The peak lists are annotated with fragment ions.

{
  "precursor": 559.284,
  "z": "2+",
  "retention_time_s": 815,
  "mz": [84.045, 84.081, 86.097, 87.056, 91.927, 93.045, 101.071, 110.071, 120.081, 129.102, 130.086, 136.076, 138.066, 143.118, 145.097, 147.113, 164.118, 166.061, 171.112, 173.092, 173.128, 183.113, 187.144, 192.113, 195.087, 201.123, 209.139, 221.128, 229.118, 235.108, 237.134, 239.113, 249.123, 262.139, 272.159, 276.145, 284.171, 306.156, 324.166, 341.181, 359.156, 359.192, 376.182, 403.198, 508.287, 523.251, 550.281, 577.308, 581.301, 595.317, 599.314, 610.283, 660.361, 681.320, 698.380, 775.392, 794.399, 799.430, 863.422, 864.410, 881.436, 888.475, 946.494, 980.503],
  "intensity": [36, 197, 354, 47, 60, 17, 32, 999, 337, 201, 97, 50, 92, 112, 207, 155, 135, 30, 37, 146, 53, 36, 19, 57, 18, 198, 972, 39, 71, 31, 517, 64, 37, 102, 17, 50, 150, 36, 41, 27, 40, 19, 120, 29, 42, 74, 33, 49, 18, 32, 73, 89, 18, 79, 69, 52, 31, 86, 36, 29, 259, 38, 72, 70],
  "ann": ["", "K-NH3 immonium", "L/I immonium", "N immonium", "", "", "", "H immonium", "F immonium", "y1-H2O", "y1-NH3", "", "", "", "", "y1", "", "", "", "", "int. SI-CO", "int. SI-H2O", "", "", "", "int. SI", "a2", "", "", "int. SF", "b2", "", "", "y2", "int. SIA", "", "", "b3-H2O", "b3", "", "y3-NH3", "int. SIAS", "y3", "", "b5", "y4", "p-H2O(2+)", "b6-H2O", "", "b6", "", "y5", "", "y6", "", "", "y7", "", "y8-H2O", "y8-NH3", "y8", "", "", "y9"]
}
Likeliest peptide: HVSIASFNDK
Est. probability: 99%
Alternatives: none close
Elemental formula: C49H76N14O16; Monoisotopic mass: 1116.5564 Da; Intensity explained: 74%; Bond coverage: 9 of 9; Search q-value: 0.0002; Order not fixed by the main ion series: none
Probably mixed in: TAFTVTVDHK/2 at m/z 559.79, with 173.09: b2; 284.17: y2; 599.31: y5; 698.38: y6; 799.43: y7; 946.49: y8

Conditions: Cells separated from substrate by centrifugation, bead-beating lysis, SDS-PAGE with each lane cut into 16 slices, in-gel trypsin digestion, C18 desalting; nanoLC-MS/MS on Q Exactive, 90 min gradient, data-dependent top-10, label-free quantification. Sample details: organism: SEM1b microbial consortium (Ruminiclostridium thermocellum, Coprothermobacter proteolyticus, Methanothermobacter thermautotrophicus and others); material: cells from culture; medium: spruce cellulose medium; time: 13 h. The proteins had been digested by trypsin. Fragmentation: HCD; instrument: Q Exactive.